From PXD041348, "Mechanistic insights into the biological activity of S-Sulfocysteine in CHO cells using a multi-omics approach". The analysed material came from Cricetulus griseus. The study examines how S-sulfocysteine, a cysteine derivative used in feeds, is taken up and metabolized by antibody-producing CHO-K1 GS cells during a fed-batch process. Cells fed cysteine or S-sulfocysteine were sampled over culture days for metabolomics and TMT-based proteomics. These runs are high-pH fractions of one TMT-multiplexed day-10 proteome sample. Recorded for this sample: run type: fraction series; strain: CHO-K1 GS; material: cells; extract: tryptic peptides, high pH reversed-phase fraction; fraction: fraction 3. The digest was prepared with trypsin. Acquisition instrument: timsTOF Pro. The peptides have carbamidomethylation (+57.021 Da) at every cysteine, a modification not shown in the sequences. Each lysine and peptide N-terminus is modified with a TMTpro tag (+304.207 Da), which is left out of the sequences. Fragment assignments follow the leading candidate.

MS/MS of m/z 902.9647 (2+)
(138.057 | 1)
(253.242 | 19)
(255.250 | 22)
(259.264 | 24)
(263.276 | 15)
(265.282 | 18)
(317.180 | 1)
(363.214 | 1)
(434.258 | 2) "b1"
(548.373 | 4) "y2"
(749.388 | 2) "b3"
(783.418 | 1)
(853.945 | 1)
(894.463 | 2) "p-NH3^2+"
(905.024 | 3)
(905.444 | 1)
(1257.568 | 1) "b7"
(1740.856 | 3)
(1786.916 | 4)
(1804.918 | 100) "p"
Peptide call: EWEYCGQPK - 0.90
Molecular formula: C69[13C]14H123N15[15N]4O23S; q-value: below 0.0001